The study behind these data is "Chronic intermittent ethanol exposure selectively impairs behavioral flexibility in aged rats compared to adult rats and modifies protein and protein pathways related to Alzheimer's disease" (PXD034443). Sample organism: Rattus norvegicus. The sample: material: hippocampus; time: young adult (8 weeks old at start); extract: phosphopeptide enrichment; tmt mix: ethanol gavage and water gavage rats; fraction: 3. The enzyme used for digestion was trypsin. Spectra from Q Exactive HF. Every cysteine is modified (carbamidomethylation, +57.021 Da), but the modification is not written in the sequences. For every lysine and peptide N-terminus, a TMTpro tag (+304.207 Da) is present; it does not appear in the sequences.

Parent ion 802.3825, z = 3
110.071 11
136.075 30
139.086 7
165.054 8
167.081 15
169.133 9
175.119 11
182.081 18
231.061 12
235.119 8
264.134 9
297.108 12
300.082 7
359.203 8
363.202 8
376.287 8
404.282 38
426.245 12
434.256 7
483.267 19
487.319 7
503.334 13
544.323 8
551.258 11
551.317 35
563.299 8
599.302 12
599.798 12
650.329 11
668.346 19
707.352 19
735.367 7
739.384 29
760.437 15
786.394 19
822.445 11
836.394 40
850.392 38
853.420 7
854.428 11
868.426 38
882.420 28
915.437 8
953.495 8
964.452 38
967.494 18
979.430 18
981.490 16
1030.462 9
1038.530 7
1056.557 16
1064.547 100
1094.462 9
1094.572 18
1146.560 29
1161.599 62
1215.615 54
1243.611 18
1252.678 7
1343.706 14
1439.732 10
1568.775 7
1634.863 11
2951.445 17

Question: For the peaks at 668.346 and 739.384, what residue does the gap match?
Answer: gap=71.038; residue=alanine (A); residue mass=71.037

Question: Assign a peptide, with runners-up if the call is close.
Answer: {"EESGEQLS[Phospho]PPVEAGQGPPGR": 0.99}

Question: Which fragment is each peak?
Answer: y1 (175.119); y4 (426.245); y5 (483.267); y7 (668.346); y8 (739.384); y9 (868.426); y10 (967.494); y11 (1064.547); y12 (1161.599); b1 (434.256); b2 (563.299); b3 (650.329); b4 (707.352); b5 (836.394); b6 (964.452); y14-H3PO4 (1343.706); b8-H3PO4 (1146.560); b9-H3PO4 (1243.611); b11-H3PO4 (1439.732); b12-H3PO4 (1568.775)